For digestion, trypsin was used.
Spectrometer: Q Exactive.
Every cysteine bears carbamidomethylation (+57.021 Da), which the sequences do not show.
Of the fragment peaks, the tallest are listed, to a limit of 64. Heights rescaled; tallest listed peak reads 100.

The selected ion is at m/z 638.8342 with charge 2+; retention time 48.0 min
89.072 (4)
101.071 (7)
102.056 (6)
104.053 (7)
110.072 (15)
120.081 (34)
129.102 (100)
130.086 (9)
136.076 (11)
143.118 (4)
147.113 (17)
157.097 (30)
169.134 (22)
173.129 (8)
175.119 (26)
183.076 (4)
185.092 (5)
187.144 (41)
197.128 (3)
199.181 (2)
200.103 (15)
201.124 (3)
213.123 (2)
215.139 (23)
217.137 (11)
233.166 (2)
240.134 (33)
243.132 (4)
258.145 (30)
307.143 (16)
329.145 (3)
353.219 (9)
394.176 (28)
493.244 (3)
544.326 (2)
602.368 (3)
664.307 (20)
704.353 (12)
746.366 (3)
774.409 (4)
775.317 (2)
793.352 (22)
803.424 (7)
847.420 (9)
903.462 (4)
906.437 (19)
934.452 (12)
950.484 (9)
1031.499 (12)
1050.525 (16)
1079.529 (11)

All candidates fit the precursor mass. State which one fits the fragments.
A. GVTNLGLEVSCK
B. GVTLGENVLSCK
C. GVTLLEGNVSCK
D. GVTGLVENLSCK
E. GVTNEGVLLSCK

GVTLLEGNVSCK, candidate C.

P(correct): 99%
Identified fragments:
immonium E	102.056
a2	129.102
y1-NH3	130.086
y1	147.113
b2	157.097
internal VT-CO	173.129
internal TL-CO	187.144
internal TL-H2O	197.128
internal VT	201.124
internal TL	215.139
b3-H2O	240.134
internal LE	243.132
b3	258.145
y2	307.143
b4-H2O	353.219
y3	394.176
y4	493.244
y6	664.307
y7	793.352
y8	906.437